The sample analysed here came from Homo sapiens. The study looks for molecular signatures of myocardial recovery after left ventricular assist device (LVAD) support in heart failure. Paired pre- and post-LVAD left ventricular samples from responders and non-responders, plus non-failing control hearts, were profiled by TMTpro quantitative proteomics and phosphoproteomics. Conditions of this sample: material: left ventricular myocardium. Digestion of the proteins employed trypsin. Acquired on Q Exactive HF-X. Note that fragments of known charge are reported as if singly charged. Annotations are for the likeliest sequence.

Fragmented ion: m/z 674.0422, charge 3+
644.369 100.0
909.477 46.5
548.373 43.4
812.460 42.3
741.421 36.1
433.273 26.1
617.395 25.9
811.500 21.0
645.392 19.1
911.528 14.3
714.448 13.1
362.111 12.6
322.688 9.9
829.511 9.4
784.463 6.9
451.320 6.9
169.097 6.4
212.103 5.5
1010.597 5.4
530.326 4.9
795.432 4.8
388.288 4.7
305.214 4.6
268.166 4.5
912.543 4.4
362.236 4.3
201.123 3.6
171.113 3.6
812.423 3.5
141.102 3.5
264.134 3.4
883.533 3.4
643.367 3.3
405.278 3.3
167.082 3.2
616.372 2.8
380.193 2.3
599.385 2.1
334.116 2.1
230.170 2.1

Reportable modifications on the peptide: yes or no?
Yes. To report: a TMTpro tag on the N-terminus, phosphorylation on S12 and a TMTpro tag on K14.

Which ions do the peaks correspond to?
y1 +K[TMTpro] = 451.320, y2 +P = 548.373, y4 +PS[Phospho] = 812.423, y5 +P = 909.477, b1 +[TMTpro]-G = 362.236, b2 +A = 433.273, b3 +P = 530.326, b4 +N = 644.369, b5 +P = 741.421, b6 +A = 812.460, b7 +V = 911.528, b8 +V = 1010.597, y3-H3PO4 = 617.395, y4-H3PO4 = 714.448, y5-H3PO4 = 811.500, y6-H3PO4 = 912.543, b6-NH3 = 795.432, a2 = 405.278, a4 = 616.372, a6 = 784.463, a7 = 883.533, AP-CO internal = 141.102, AP internal = 169.097, AV internal = 171.113, VT internal = 201.123, PN internal = 212.103, PAV internal = 268.166, PPS[Phospho] internal = 362.111, APNP internal = 380.193, intact tag = 305.214

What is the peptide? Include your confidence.
1. [TMTpro]-GAPNPAVVTPPS[Phospho]PK[TMTpro] 0.99

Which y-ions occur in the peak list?
y1, y2, y4 and y5.

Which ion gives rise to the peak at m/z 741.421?
m/z 741.421 is assigned as b5, that is, the first 5 residues (GAPNP), charge 1+.

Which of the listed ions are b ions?
b1, b2, b3, b4, b5, b6, b7 and b8.

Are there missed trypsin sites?
It has none.